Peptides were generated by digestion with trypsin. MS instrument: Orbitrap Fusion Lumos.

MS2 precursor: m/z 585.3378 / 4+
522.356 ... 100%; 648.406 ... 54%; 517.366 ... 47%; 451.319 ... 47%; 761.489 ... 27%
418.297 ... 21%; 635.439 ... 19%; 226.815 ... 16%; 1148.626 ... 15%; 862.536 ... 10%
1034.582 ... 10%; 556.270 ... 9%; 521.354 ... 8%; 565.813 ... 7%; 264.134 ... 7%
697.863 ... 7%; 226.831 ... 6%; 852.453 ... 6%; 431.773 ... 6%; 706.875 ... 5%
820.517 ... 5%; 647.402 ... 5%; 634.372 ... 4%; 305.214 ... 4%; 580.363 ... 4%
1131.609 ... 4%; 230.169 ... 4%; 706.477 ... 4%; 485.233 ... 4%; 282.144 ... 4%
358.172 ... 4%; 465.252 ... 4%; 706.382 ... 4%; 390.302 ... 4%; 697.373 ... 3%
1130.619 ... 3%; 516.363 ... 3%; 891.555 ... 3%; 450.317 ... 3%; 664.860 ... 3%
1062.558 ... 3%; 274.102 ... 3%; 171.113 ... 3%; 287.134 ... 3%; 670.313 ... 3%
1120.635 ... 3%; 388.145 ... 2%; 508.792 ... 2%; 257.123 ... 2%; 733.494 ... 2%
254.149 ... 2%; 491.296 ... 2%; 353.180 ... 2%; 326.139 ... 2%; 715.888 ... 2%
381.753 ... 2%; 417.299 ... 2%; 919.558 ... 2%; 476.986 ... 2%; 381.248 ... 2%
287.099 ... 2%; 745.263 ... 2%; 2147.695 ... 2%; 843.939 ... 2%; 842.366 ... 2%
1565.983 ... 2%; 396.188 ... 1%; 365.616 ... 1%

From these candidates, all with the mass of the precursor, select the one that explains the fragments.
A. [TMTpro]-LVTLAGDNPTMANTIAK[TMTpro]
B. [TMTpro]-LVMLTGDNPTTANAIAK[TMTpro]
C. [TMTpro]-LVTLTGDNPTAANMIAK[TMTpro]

Result: B, [TMTpro]-LVMLTGDNPTTANAIAK[TMTpro]. Series b and y, matched ions: 5 for A, 14 for B and 5 for C.

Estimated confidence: confident
Peak labels: y(1) (451.319); y(2) (522.356); y(3) (635.439); y(4) (706.477); y(5) (820.517); y(6) (891.555); b(1) (418.297); b(2) (517.366); b(3) (648.406); b(4) (761.489); b(5) (862.536); b(6) (919.558); b(7) (1034.582); b(8) (1148.626); b(8)-H2O (1130.619); b(8)-NH3 (1131.609); a(1) (390.302); a(4) (733.494); a(8) (1120.635); internal ANA (257.123); internal TGD (274.102); internal GDN (287.099); internal TAN (287.134); internal TANA (358.172); internal TGDN (388.145); internal PTTAN (485.233); internal PTTANA (556.270); intact tag (305.214)